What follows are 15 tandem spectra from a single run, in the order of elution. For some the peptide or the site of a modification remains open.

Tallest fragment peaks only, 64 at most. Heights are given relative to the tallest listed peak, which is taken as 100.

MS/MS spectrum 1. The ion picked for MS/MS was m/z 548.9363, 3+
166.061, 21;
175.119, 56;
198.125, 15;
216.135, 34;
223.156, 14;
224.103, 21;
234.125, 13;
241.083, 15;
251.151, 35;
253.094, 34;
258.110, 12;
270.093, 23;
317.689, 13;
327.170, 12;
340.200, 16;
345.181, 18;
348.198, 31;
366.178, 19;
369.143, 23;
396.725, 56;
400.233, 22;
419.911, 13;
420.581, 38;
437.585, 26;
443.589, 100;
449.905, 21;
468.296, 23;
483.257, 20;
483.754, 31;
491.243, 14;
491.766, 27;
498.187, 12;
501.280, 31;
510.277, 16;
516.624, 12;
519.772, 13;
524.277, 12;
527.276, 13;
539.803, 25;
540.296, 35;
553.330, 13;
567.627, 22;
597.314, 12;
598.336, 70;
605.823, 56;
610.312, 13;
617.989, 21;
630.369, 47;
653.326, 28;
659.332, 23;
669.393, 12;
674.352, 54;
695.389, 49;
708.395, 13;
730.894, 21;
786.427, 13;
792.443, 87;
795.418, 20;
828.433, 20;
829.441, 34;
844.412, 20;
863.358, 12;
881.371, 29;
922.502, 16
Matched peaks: 175.119 (y1), 400.233 (y3), 501.280 (y4), 598.336 (y5), 695.389 (y6), 348.198 (y6^2), 792.443 (y7), 396.725 (y7^2), 553.330 (y10^2), 630.369 (y12^2), 420.581 (y12^3), 708.395 (y14-H3PO4^2), 327.170 (TPQ internal), 340.200 (PGGK internal), 468.296 (PGGKK internal)
Best match: MSS(+79.97)PGGKKPPPTPQR
Estimated confidence: 0.80
Other possibilities: MS(+79.97)SPGGKKPPPTPQR 0.20
Protein: Ras association (RalGDS/AF-6) and pleckstrin homology domains 1 (Raph1, F2Z3U3); Protein's organism: Mus musculus

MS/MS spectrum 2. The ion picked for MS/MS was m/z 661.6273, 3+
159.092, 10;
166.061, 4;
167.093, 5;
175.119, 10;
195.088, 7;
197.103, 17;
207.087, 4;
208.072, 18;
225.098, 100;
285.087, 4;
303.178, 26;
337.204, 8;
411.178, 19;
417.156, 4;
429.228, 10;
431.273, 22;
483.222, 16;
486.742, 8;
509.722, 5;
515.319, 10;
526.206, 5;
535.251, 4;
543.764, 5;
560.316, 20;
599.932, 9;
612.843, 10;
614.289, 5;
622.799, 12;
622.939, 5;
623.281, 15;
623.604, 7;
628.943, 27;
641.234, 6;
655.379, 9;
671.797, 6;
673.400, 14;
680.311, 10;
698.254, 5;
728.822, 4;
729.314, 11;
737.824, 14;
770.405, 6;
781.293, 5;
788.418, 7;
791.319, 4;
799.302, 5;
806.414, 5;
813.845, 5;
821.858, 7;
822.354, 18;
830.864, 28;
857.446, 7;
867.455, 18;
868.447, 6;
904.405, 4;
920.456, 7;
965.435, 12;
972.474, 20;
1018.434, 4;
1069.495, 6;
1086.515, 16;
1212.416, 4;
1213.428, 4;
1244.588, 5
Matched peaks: 515.319 (y5), 965.435 (y9), 483.222 (y9^2), 1018.434 (b9), 509.722 (b9^2), 655.379 (y7-H3PO4), 770.405 (y8-H3PO4), 867.455 (y9-H3PO4), 680.311 (y13-NH3^2), 806.414 (b8-H3PO4), 920.456 (b9-H3PO4)
Best match: KSHSS(+79.97)PSLNPDAS(+79.97)PVTAK
Estimated confidence: 0.50
Other possibilities: KSHS(+79.97)SPSLNPDAS(+79.97)PVTAK 0.15; KSHSSPS(+79.97)LNPDAS(+79.97)PVTAK 0.10; KS(+79.97)HSSPSLNPDAS(+79.97)PVTAK 0.10
Protein: PH and SEC7 domain-containing protein 3 (Psd3, Q2PFD7); Protein's organism: Mus musculus

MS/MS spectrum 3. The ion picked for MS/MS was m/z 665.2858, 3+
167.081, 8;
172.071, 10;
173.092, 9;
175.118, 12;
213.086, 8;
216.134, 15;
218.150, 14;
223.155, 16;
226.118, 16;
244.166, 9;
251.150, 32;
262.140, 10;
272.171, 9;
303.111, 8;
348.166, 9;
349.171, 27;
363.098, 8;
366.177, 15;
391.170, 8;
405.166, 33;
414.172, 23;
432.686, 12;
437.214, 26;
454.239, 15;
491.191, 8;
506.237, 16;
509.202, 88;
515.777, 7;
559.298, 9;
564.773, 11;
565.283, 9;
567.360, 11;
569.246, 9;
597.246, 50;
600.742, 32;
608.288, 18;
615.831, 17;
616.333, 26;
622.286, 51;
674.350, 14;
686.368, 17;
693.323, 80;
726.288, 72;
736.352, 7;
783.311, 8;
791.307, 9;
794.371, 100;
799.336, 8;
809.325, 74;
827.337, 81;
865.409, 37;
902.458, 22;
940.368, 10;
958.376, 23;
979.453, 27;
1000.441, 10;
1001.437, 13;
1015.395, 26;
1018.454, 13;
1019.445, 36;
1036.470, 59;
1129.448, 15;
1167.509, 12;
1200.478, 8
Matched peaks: 262.140 (y2), 349.171 (y3), 509.202 (y4), 622.286 (y5), 693.323 (y6), 794.371 (y7), 865.409 (y8), 979.453 (y9), 1036.470 (y10), 1167.509 (y11), 251.150 (b2), 366.177 (b3), 437.214 (b4), 597.246 (b5), 726.288 (b6), 827.337 (b7), 414.172 (b7^2), 958.376 (b8), 1015.395 (b9), 1129.448 (b10), 1200.478 (b11), 600.742 (b11^2), 491.191 (y4-H2O), 1018.454 (y10-H2O), 1019.445 (y10-NH3), 348.166 (b3-H2O), 809.325 (b7-H2O), 405.166 (b7-H2O^2), 940.368 (b8-H2O), 223.155 (a2), 569.246 (a5), 799.336 (a7), 172.071 (GN internal), 173.092 (AT internal), 303.111 (MGN internal), 363.098 (C(+57.02)SD internal)
Best match: HLDAC(+57.02)ETMGNATAIC(+57.02)SDK
Estimated confidence: 0.99
Other possibilities: nothing close
Modifications: carbamidomethylation on C5 and carbamidomethylation on C15; Error: +0.8 ppm; Explained intensity: 77%; Bond coverage: 15 of 17; Order taken from the database: H1-L2, D17-K18

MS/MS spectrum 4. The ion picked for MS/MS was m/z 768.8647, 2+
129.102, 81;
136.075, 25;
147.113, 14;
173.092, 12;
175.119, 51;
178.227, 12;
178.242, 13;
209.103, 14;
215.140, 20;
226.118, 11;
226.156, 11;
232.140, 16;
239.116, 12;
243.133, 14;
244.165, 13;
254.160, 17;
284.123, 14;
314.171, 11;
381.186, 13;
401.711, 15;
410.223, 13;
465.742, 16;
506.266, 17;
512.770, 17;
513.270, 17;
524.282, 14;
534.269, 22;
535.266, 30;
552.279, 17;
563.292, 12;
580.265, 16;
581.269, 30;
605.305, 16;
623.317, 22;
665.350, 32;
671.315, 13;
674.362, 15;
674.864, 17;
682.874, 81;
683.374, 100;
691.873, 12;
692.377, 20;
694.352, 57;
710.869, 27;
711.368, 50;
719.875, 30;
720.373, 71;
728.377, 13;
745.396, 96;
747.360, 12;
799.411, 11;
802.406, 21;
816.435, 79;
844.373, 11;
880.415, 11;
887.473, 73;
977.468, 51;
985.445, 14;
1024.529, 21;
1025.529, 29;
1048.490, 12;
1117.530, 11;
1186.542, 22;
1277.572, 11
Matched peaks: 175.119 (y1), 985.445 (y9), 243.133 (b2), 314.171 (b3), 552.279 (b5), 623.317 (b6), 694.352 (b7), 535.266 (y5-H3PO4), 745.396 (y7-H3PO4), 816.435 (y8-H3PO4), 887.473 (y9-H3PO4), 1024.529 (y10-H3PO4), 512.770 (y10-H3PO4^2), 563.292 (y11-H3PO4^2), 1277.572 (y12-NH3), 534.269 (b5-H2O), 605.305 (b6-H2O), 215.140 (a2), 524.282 (a5), 719.875 (p-H3PO4^2), 381.186 (ATHA internal), 136.075 (Imm-Y), 513.270 (y10-H3PO4^2 13C)
Best match: ELATHAAPLGS(+79.97)YAR
Estimated confidence: 0.99
Other possibilities: nothing close
Modifications: phosphorylation on S11; Error: +1.0 ppm; Explained intensity: 41%; Bond coverage: 6 of 13; Protein: Apical junction component 1 homolog (Ajm1, A2AJA9); Protein's organism: Mus musculus; Order taken from the database: E1-L2, T4-H5, P8-A13

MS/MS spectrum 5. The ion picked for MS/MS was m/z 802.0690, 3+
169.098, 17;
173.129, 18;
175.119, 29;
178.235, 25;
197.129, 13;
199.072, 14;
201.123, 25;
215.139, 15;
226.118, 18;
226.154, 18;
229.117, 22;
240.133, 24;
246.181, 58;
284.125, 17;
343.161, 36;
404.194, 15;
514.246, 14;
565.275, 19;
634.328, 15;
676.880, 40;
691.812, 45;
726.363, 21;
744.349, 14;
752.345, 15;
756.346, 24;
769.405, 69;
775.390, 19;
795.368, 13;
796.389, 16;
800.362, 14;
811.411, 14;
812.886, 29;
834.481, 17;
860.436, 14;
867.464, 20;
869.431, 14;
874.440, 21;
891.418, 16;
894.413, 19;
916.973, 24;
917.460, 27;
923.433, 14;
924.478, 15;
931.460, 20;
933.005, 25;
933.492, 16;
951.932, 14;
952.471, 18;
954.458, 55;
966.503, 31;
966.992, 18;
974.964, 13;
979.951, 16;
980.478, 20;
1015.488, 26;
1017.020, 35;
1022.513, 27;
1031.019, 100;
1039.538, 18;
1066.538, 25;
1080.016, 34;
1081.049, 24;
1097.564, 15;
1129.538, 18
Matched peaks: 246.181 (y2), 676.880 (y12^2), 229.117 (b2), 343.161 (b3), 923.433 (b16^2), 1015.488 (b18^2), 1080.016 (b19^2), 1129.538 (b20^2), 933.005 (y17-H3PO4^2), 1022.513 (y18-H2O^2), 1039.538 (y19-H3PO4^2), 954.458 (b9-H3PO4), 874.440 (b16-H3PO4^2), 966.503 (b18-H3PO4^2), 1031.019 (b19-H3PO4^2), 201.123 (a2), 769.405 (p-H3PO4^3), 796.389 (p-NH3^3), 226.118 (PQ internal)
Best match: LDNVGETRS(+79.97)PQDRSPILAEVK
Estimated confidence: 0.85
Other possibilities: nothing close
Modifications: phosphorylation on S9; Error: +2.3 ppm; Explained intensity: 43%; Bond coverage: 7 of 20; Protein: Voltage-gated delayed rectifier potassium channel KCNH1 (Kcnh1, Q60603); Protein's organism: Mus musculus; Order taken from the database: L1-D2, V4-S9, P10-I16, L17-A18

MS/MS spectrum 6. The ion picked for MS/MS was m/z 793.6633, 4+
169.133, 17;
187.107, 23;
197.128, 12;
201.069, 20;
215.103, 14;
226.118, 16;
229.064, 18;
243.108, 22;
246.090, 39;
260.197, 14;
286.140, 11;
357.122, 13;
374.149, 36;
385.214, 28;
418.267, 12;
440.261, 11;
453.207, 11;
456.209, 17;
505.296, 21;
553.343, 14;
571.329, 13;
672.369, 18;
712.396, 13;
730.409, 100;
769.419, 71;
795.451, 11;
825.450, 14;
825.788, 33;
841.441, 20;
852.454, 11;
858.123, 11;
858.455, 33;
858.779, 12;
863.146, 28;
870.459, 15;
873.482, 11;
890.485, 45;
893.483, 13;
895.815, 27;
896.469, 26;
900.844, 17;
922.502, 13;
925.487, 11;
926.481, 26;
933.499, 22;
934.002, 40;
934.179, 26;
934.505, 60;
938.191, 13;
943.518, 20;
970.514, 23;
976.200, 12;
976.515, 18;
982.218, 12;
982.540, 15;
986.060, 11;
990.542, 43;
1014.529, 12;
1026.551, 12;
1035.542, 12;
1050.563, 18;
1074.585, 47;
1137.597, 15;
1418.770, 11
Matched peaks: 260.197 (y2), 418.267 (y4), 505.296 (y5), 730.409 (y7), 858.455 (y8), 890.485 (y16^2), 934.002 (y17^2), 990.542 (y18^2), 1074.585 (y20^2), 858.123 (y23^3), 895.815 (y24^3), 933.499 (y25^3), 976.200 (y26^3), 246.090 (b2), 374.149 (b3), 712.396 (y7-H2O), 841.441 (y8-NH3), 769.419 (y14-NH3^2), 925.487 (y17-NH3^2), 229.064 (b2-NH3), 357.122 (b3-NH3), 825.450 (b7-H3PO4), 453.207 (b7-H2O^2), 926.481 (b8-H3PO4), 943.518 (b17-H3PO4^2), 226.118 (PQ internal), 243.108 (NQ internal), 934.505 (y17^2 13C)
Best match: MNQLLS(+79.97)RTPALSPQRPLTTQQPQSGTLK
Estimated confidence: 0.65
Other possibilities: MNQLLSRT(+79.97)PALSPQRPLTTQQPQSGTLK 0.35
Protein: Synapsin-2 (Syn2, Q64332); Protein's organism: Mus musculus

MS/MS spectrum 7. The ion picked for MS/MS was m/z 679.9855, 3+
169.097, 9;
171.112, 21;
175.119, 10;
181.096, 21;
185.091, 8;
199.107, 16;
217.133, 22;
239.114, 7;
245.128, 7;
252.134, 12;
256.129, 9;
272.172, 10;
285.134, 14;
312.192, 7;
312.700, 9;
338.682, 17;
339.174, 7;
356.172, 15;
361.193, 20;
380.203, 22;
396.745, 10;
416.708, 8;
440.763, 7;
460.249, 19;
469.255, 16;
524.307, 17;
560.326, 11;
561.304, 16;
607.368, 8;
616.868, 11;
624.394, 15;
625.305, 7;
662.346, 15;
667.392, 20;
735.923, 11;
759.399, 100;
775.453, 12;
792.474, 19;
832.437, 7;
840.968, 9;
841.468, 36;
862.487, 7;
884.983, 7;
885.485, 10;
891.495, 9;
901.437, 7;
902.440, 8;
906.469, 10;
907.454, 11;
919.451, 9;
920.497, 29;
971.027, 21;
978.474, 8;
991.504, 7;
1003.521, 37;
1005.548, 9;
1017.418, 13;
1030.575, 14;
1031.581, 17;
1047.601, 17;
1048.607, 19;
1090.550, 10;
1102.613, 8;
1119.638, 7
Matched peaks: 175.119 (y1), 460.249 (y4), 561.304 (y5), 662.346 (y6), 759.399 (y7), 380.203 (y7^2), 906.469 (y8), 1003.521 (y9), 1090.550 (y10), 285.134 (b2), 356.172 (b3), 469.255 (b4), 625.305 (b6-H3PO4), 1017.418 (b9-H2O)
Best match: FHALSS(+79.97)PQSPFPTTPTSR
Estimated confidence: 0.75
Other possibilities: FHALS(+79.97)SPQSPFPTTPTSR 0.20
Protein: Signal-induced proliferation-associated 1-like protein 1 (Sipa1l1, Q8C0T5); Protein's organism: Mus musculus

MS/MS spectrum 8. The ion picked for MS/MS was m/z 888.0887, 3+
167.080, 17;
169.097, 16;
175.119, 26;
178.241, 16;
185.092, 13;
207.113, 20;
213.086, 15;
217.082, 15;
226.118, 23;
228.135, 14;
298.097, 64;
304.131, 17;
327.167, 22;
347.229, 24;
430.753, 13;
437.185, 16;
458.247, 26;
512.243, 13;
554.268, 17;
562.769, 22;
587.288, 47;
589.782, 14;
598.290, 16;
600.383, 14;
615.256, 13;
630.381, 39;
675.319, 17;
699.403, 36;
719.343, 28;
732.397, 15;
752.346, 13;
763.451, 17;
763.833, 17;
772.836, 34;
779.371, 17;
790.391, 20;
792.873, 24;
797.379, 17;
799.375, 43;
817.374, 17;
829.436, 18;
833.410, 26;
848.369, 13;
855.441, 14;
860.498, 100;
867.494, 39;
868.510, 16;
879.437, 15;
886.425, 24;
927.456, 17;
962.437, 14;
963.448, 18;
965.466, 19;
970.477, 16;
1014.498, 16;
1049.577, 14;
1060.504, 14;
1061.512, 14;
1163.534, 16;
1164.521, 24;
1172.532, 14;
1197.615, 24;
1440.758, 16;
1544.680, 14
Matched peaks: 347.229 (y3), 630.381 (y6), 797.379 (y7), 965.466 (y9), 298.097 (b2), 886.425 (b8), 512.243 (b9^2), 562.769 (b10^2), 598.290 (b11^2), 699.403 (y7-H3PO4), 779.371 (y7-H2O), 867.494 (y9-H3PO4), 1440.758 (y15-H3PO4), 675.319 (b13-H2O^2), 437.185 (C(+57.02)LY internal)
Best match: HC(+57.02)LYVVGGHTAATGC(+57.02)LPAS(+79.97)PSVSLK
Estimated confidence: 0.90
Other possibilities: nothing close
Modifications: carbamidomethylation on C2, carbamidomethylation on C15 and phosphorylation on S19; Error: -0.1 ppm; Explained intensity: 27%; Bond coverage: 9 of 24; Protein: Ectoderm-neural cortex protein 1 (Enc1, O35709); Protein's organism: Mus musculus; Order taken from the database: H1-C2, L3-G8, A12-L16, P17-A18, P20-V22, S23-K25

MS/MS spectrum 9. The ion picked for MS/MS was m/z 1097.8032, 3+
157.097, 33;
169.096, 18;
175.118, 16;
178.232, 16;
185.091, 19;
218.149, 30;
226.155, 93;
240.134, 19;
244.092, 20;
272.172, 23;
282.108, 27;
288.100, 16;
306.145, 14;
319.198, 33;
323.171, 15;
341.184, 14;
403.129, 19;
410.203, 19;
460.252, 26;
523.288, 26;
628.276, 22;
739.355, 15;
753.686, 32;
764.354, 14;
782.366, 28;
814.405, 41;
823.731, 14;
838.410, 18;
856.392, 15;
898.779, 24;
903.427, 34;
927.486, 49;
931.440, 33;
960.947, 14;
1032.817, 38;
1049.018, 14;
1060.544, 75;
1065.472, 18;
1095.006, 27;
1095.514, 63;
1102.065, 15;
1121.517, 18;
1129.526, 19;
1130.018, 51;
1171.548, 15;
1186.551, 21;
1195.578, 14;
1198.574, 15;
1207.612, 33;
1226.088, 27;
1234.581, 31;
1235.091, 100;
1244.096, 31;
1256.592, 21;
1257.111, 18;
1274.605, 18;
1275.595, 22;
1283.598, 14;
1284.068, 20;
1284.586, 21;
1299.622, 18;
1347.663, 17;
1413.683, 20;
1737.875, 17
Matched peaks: 218.149 (y2), 319.198 (y3), 523.288 (y5), 739.355 (y7), 1274.605 (y11), 838.410 (y15^2), 1095.006 (y20^2), 1283.598 (y23^2), 1256.592 (y11-H2O), 1129.526 (y21-H3PO4^2), 1234.581 (y23-H3PO4^2), 288.100 (b3-H3PO4), 403.129 (b4-H3PO4), 628.276 (b6-H3PO4), 1095.514 (y20^2 13C)
Best match: S(+79.97)MSDPKPLS(+79.97)PTADESSRAPFQYSEGFTAK
Estimated confidence: 0.65
Other possibilities: SMS(+79.97)DPKPLS(+79.97)PTADESSRAPFQYSEGFTAK 0.20
Protein: Protein piccolo (Pclo, Q9QYX7); Protein's organism: Mus musculus

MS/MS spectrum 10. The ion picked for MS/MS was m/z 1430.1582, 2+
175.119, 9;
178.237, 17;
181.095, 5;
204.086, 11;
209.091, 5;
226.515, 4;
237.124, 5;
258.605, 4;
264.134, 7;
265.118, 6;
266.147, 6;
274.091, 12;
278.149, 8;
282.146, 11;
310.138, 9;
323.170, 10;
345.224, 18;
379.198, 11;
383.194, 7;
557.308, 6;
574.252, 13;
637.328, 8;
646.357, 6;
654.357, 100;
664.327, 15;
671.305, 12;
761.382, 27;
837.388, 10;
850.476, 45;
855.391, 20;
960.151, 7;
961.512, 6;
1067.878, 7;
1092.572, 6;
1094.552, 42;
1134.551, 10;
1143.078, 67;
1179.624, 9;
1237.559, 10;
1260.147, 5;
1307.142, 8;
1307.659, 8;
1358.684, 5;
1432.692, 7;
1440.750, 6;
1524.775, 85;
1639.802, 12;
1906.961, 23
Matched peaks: 175.119 (y1), 345.224 (y3), 557.308 (y5), 654.357 (y6), 850.476 (y8), 1092.572 (y10), 1524.775 (y14), 1639.802 (y15), 1906.961 (y18), 1094.552 (y21^2), 1143.078 (y22^2), 265.118 (b2), 637.328 (y6-NH3), 961.512 (y9-NH3), 574.252 (b5-H3PO4), 671.305 (b6-H3PO4), 855.391 (b8-H3PO4), 237.124 (a2), 264.134 (PPS-H2O internal), 282.146 (PPS internal), 310.138 (PPD internal), 379.198 (PPPS internal), 383.194 (PGLD internal)
Best match: TYET(+79.97)PPPSPGLDPTFSNQPVPPDAVR
Estimated confidence: 0.70
Other possibilities: T(+79.97)YETPPPSPGLDPTFSNQPVPPDAVR 0.20
Protein: MAGUK p55 subfamily member 2 (Mpp2, Q9WV34); Protein's organism: Mus musculus

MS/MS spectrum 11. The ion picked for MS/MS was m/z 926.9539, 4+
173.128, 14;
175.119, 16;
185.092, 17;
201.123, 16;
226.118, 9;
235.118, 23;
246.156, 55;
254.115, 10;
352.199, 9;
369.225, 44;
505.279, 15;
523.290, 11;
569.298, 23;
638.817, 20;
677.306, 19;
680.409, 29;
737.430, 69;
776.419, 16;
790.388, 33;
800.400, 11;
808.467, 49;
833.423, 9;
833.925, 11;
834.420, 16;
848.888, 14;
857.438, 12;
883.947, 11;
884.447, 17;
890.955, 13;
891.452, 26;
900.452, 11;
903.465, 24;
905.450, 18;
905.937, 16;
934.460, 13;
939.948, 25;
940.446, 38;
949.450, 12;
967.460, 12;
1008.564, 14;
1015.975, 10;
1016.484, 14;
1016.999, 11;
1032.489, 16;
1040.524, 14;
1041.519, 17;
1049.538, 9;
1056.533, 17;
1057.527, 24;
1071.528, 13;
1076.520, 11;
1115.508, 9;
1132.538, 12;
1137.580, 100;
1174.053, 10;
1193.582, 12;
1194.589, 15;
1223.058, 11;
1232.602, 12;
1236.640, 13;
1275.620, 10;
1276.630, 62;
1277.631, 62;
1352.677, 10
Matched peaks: 175.119 (y1), 369.225 (y3), 680.409 (y6), 737.430 (y7), 808.467 (y8), 352.199 (y3-NH3), 1352.677 (y26-H2O^2), 1071.528 (b11-H3PO4), 1223.058 (b23-H2O^2), 226.118 (AGP internal)
Best match: S(+79.97)AEKELSSAVSPPNLHSDTPTFSYASLAGPTIPPR
Estimated confidence: 0.30
Other possibilities: SAEKELSSAVS(+79.97)PPNLHSDTPTFSYASLAGPTIPPR 0.10; SAEKELS(+79.97)SAVSPPNLHSDTPTFSYASLAGPTIPPR 0.05; SAEKELSS(+79.97)AVSPPNLHSDTPTFSYASLAGPTIPPR 0.05

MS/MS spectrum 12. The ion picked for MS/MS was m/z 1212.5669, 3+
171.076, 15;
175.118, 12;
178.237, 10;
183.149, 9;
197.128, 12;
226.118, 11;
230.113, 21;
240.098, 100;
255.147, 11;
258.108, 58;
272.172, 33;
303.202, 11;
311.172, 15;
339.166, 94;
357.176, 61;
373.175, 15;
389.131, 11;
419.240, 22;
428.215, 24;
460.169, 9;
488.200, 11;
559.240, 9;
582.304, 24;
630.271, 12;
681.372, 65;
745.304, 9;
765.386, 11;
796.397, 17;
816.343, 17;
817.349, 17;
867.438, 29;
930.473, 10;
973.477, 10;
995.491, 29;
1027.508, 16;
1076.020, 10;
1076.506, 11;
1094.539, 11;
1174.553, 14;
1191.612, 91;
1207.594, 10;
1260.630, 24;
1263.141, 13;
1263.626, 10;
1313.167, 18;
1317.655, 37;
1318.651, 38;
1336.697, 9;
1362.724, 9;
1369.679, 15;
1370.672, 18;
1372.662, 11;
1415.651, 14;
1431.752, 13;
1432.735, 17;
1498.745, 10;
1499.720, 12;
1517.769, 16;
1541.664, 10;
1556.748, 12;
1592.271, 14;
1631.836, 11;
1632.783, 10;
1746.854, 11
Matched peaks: 175.118 (y1), 272.172 (y2), 419.240 (y3), 582.304 (y4), 681.372 (y5), 796.397 (y6), 867.438 (y7), 995.491 (y8), 1191.612 (y10), 1415.651 (y12), 1076.020 (y19^2), 171.076 (b2), 258.108 (b3), 357.176 (b4), 428.215 (b5), 630.271 (b7), 745.304 (b8), 816.343 (b9), 1370.672 (b14), 255.147 (y2-NH3), 1260.630 (y11-H3PO4), 1317.655 (y12-H3PO4), 1517.769 (y14-H3PO4), 1631.836 (y15-H3PO4), 240.098 (b3-H2O), 339.166 (b4-H2O), 230.113 (a3), 197.128 (PV internal), 373.175 (SVAD internal), 389.131 (ADSD internal), 817.349 (b9 13C), 1318.651 (y12-H3PO4 13C)
Best match: (+42.01)-AGSVADSDAVVKLDDGHLNNSLGS(+79.97)PVQADVYFPR
Estimated confidence: 0.90
Other possibilities: nothing close
Modifications: acetylation on the N-terminus and phosphorylation on S24; Error: -4.2 ppm; Explained intensity: 72%; Bond coverage: 19 of 33; Protein: Galectin-related protein (Lgalsl, Q8VED9); Protein's organism: Mus musculus; Order taken from the database: A1-G2, D6-S7, V10-D14, G16-L22, G23-S24, P25-V26

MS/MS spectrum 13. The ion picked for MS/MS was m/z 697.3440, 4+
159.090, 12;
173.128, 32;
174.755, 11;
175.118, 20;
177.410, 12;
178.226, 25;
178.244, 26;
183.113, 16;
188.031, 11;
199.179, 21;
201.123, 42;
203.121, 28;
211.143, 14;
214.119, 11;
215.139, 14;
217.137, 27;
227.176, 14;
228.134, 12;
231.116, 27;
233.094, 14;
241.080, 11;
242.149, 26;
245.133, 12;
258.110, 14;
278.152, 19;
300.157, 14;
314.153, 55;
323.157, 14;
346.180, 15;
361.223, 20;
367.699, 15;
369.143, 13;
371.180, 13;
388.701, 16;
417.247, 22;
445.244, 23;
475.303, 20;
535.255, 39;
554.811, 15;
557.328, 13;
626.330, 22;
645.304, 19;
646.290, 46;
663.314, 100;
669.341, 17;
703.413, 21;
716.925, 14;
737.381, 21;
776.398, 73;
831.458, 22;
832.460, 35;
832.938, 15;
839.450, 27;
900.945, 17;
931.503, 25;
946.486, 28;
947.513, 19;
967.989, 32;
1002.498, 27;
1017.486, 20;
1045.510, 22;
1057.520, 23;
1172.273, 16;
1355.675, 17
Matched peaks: 278.152 (y2), 535.255 (y4), 663.314 (y5), 776.398 (y6), 388.701 (y6^2), 946.486 (y8), 201.123 (b2), 445.244 (b4), 645.304 (y5-H2O), 646.290 (y5-NH3), 323.157 (y5-H2O^2), 1057.520 (y9-H2O), 183.113 (b2-H2O), 314.153 (b3-H2O), 173.128 (a2), 300.157 (LEG internal), 346.180 (TMI internal)
Best match: VTMILQS(+79.97)PSFREELEGLIQEQMK
Estimated confidence: 0.80
Other possibilities: VTMILQSPS(+79.97)FREELEGLIQEQMK 0.10
Protein: Beta-adducin (Add2, Q9QYB8); Protein's organism: Mus musculus

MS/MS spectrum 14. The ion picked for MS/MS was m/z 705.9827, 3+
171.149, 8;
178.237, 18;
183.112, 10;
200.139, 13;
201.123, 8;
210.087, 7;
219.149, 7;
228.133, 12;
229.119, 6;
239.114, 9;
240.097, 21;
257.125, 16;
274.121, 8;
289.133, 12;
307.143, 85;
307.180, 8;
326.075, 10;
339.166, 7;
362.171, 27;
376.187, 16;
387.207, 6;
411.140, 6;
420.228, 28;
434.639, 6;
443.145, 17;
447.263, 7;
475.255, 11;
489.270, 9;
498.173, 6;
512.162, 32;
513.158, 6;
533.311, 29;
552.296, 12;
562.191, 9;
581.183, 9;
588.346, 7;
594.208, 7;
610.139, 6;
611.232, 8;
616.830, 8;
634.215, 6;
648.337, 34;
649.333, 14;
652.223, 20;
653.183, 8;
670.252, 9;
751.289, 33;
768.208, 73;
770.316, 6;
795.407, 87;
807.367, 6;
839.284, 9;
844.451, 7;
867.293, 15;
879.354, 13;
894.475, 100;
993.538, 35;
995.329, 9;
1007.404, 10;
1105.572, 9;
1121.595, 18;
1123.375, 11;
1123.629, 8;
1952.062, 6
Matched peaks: 307.143 (y2), 420.228 (y3), 533.311 (y4), 648.337 (y5), 795.407 (y6), 894.475 (y7), 993.538 (y8), 1121.595 (y9), 326.075 (b3), 653.183 (b6), 768.208 (b7), 995.329 (b9), 289.133 (y2-H2O), 552.296 (y9-H2O^2), 200.139 (VQ-CO internal), 201.123 (DL-CO internal), 228.133 (VQ internal), 229.119 (DL internal), 257.125 (QQ internal), 274.121 (IC(+57.02) internal), 362.171 (VFD internal), 376.187 (FDL internal), 387.207 (LIC(+57.02) internal), 475.255 (VFDL internal), 489.270 (FDLI internal)
Best match: ASS(+79.97)PDDDVQQVVFDLIC(+57.02)K
Estimated confidence: 0.75
Other possibilities: AS(+79.97)SPDDDVQQVVFDLIC(+57.02)K 0.25
Protein: Protein DOP1A (Dop1a, Q8BL99); Protein's organism: Mus musculus

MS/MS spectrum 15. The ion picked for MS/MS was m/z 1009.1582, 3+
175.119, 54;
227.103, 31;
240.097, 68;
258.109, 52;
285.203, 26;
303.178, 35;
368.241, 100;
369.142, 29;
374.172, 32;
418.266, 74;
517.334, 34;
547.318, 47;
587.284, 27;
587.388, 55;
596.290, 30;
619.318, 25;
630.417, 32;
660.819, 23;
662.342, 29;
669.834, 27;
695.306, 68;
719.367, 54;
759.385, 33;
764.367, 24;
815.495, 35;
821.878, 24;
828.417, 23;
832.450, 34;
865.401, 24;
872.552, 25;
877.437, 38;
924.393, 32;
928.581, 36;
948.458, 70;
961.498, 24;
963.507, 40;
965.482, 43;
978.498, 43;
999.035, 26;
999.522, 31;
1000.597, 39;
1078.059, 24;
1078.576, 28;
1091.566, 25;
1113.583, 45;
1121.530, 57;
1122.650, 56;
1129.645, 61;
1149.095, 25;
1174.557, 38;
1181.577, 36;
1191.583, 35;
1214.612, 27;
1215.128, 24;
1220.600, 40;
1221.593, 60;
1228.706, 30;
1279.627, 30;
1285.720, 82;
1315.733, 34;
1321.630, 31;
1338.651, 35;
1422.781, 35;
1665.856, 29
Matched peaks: 175.119 (y1), 547.318 (y5), 662.342 (y6), 719.367 (y7), 832.450 (y8), 961.498 (y9), 1121.530 (y10), 1220.600 (y11)
Best match: VLC(+57.02)SPVESEYISAEQIVC(+57.02)EIGDASTLR
Estimated confidence: 0.90
Other possibilities: nothing close
Modifications: carbamidomethylation on C3 and carbamidomethylation on C18; Error: +3.6 ppm; Explained intensity: 14%; Bond coverage: 8 of 26; Protein: Plexin-A1 (Plxna1, P70206); Protein's organism: Mus musculus; Order taken from the database: V1-I16, A23-L26
Looks chimeric with: QFAPIHAEAPEFIEMSVEQEILVTGIK/3 at m/z 1009.52, with 418.266 (y4), 517.334 (y5), 630.417 (y6), 965.482 (b9), 1000.597 (y9), 1129.645 (y10), 1191.583 (b11), 1228.706 (y11), 1338.651 (b12)

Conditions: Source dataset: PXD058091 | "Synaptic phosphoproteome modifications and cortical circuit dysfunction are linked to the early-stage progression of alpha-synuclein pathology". Derived from Mus musculus. The sample: strain: C57; material: sensorimotor cortex homogenate; treatment: alpha-synuclein preformed fibrils; time: 3 months post-injection; extract: phosphopeptide enrichment (PolyMAC). For digestion, trypsin was used. Spectra were acquired by HCD fragmentation; the instrument was Orbitrap Fusion Lumos.